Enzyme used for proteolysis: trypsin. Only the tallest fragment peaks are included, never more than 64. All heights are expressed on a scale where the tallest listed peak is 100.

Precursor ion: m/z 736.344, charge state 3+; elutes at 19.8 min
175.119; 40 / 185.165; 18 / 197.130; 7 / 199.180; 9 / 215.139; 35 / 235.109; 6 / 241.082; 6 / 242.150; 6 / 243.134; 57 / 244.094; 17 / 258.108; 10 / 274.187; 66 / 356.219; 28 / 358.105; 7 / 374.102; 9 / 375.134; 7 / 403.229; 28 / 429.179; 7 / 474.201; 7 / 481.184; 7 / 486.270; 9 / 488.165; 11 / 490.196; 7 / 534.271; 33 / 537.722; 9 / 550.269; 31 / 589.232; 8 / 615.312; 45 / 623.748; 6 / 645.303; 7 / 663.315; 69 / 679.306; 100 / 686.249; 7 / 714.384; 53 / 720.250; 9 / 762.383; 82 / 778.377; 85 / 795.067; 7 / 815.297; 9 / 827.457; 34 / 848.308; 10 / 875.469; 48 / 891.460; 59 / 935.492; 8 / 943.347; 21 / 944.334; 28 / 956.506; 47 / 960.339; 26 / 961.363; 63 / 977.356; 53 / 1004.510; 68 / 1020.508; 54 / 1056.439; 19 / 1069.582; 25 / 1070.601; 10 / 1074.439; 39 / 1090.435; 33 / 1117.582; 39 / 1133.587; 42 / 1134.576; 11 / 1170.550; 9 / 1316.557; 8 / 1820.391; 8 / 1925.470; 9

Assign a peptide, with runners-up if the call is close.
QDMVDDQELLELVEM(+15.99)EVR, 99%

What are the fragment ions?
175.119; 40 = y1 / 185.165; 18 = unknown / 197.130; 7 = unknown / 199.180; 9 = unknown / 215.139; 35 = int(EL-CO) / 235.109; 6 = unknown / 241.082; 6 = unknown / 242.150; 6 = unknown / 243.134; 57 = int(EL) / 244.094; 17 = b2 / 258.108; 10 = int(QE) / 274.187; 66 = y2 / 356.219; 28 = int(ELL) / 358.105; 7 = b3-NH3 / 374.102; 9 = unknown / 375.134; 7 = b3 / 403.229; 28 = y3 / 429.179; 7 = unknown / 474.201; 7 = b4 / 481.184; 7 = unknown / 486.270; 9 = y4-CH4SO / 488.165; 11 = int(DDQE) / 490.196; 7 = unknown / 534.271; 33 = unknown / 537.722; 9 = unknown / 550.269; 31 = y4 / 589.232; 8 = b5 / 615.312; 45 = y5-CH4SO / 623.748; 6 = unknown / 645.303; 7 = unknown / 663.315; 69 = unknown / 679.306; 100 = y5 / 686.249; 7 = b6-H2O / 714.384; 53 = unknown / 720.250; 9 = unknown / 762.383; 82 = unknown / 778.377; 85 = y6 / 795.067; 7 = unknown / 815.297; 9 = b7-NH3 / 827.457; 34 = y7-CH4SO / 848.308; 10 = unknown / 875.469; 48 = unknown / 891.460; 59 = y7 / 935.492; 8 = unknown / 943.347; 21 = b8-H2O / 944.334; 28 = b8-NH3 / 956.506; 47 = y8-CH4SO / 960.339; 26 = unknown / 961.363; 63 = b8 / 977.356; 53 = unknown / 1004.510; 68 = unknown / 1020.508; 54 = y8 / 1056.439; 19 = b9-H2O / 1069.582; 25 = y9-CH4SO / 1070.601; 10 = unknown / 1074.439; 39 = b9 / 1090.435; 33 = unknown / 1117.582; 39 = unknown / 1133.587; 42 = y9 / 1134.576; 11 = unknown / 1170.550; 9 = unknown / 1316.557; 8 = b11 / 1820.391; 8 = unknown / 1925.470; 9 = unknown